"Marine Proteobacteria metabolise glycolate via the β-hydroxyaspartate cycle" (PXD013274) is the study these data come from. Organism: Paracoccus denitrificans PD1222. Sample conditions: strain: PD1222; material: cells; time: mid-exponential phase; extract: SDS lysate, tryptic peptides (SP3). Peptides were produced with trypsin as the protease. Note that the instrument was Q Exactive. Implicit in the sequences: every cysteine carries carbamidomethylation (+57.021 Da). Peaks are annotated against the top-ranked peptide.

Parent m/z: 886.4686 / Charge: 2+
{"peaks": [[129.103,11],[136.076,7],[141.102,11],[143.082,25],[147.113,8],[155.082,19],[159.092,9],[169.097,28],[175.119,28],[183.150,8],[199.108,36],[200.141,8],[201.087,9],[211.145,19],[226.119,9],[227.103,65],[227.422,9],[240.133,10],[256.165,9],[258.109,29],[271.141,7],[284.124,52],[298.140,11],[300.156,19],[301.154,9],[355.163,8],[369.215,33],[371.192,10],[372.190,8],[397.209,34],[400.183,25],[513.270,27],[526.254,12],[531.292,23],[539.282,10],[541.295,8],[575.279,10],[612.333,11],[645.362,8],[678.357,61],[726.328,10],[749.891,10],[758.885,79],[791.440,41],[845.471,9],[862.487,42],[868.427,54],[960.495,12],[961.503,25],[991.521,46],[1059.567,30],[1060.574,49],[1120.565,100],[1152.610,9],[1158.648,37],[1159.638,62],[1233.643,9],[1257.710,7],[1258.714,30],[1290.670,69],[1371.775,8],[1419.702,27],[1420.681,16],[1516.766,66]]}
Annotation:
mz,ion
1120.565,y9
758.885,y13(2+)
1290.670,y11
1516.766,y13
227.103,internal PE
678.357,y5
284.124,internal PEG
991.521,y8
862.487,y7
791.440,y6
199.108,internal PE-28
397.209,internal LPEG
175.119,y1
1419.702,y12
143.082,b2
531.292,y4
211.145,internal LP
300.156,internal EGI
526.254,internal PEGIE
539.282,b6
256.165,b3
201.087,internal EA
1233.643,y10
183.150,internal LP-28
Best hit: AALPEGIEEAIFLNER
ID confidence: almost certain
Competing matches: none
PTMs: none
Formula: C79H126N20O26
Precursor mass error: +4.2 ppm
Backbone bonds with an ion: 12 of 15
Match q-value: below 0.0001
Likely interfering peptide: AAAGELVVVDSLNIAEAK [z=2] - y1 147.113, b4 271.141, b5 400.183, b6 513.270, b7 612.333, y8 845.471, y9 960.495, y10 1059.567, y12 1257.710